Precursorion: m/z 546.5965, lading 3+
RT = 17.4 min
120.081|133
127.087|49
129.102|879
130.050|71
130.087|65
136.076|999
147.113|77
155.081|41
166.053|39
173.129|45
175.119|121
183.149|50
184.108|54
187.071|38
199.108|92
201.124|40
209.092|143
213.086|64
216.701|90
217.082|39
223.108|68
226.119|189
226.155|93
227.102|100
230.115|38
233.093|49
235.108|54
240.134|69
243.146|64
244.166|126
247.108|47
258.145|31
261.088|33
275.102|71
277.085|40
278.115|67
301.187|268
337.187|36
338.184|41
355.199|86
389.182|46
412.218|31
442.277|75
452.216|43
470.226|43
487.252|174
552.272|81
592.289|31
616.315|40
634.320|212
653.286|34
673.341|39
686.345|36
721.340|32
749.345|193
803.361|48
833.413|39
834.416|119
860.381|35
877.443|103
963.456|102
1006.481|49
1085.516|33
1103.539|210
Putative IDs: {"[+42.0106]-SYNKPEKDFGEGPK": "99%"}
Modifications: acetylation on the N-terminus
Chemical formula: C73H108N18O25
Mass error: -3.4 ppm
Explained intensity: 73%
Bonds covered: 12 of 13
Source protein: 40s ribosomal protein-like protein s20 (AA0117_g481, A0A177DWW5)
Precursor neutral mass: 1636.768 Da
Residues the ladder does not order: G10-E11
Fragment annotation: immonium F 120.081; int(GP-CO) 127.087; y(1)-H2O 129.102; b(1) 130.050; y(1)-NH3 130.087; immonium Y 136.076; y(1) 147.113; int(GP) 155.081; int(GE) 187.071; int(PE-CO) 199.108; int(PE-H2O) 209.092; y(2)-H2O 226.155; int(PE) 227.102; int(EK-H2O) 240.134; int(NK) 243.146; y(2) 244.166; int(EK) 258.145; b(2)-H2O 275.102; int(YN) 278.115; y(3) 301.187; int(KPE-H2O) 337.187; int(KPE) 355.199; y(4)-H2O 412.218; y(5)-NH3 470.226; y(5) 487.252; y(10)(2+) 552.272; y(11)(2+) 616.315; y(6) 634.320; y(12)(2+) 673.341; y(7) 749.345; y(8) 877.443; y(9) 1006.481; y(10)-H2O 1085.516; y(10) 1103.539

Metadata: Experimental condition: organism: Alternaria alternata; material: resting conidia. For digestion, trypsin was used. The spectra were recorded on Q Exactive.